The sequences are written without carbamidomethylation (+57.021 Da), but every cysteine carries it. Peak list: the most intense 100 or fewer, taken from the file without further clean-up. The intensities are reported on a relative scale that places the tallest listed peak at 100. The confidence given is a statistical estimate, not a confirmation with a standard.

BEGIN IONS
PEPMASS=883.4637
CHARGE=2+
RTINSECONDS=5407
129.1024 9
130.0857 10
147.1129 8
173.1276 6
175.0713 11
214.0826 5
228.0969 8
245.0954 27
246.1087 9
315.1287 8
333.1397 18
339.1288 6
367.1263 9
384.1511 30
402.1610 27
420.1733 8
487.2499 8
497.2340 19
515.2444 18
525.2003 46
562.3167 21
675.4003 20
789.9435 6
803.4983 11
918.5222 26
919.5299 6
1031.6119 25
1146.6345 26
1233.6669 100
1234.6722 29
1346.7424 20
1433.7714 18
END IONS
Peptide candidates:
#1 SSGTSISDLDKLNTSIK [99%]
Elemental formula: C73H128N20O30 | Theoretical neutral mass: 1764.9105 Da | Intensity explained: 74% | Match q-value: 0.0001 | Neutral mass: 1764.913 Da | Residues whose order the peaks leave open: G3-T4, N13-I16
What each peak is: 147.11 [y1], 562.32 [y5], 675.40 [y6], 803.50 [y7], 918.52 [y8], 1031.61 [y9], 1146.63 [y10], 1233.67 [y11], 1346.74 [y12], 1433.77 [y13], 175.07 [b2], 333.14 [b4], 420.17 [b5], 129.10 [y1-H2O], 130.09 [y1-NH3], 214.08 [b3-H2O], 315.13 [b4-H2O], 402.16 [b5-H2O], 515.24 [b6-H2O], 228.10 [int. SGT-H2O], 246.11 [int. SGT], 919.53 [y8 M+1], 1234.67 [y11 M+1]

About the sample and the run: Proteins were proteolysed with trypsin. The experiment used Q Exactive Plus as its mass spectrometer.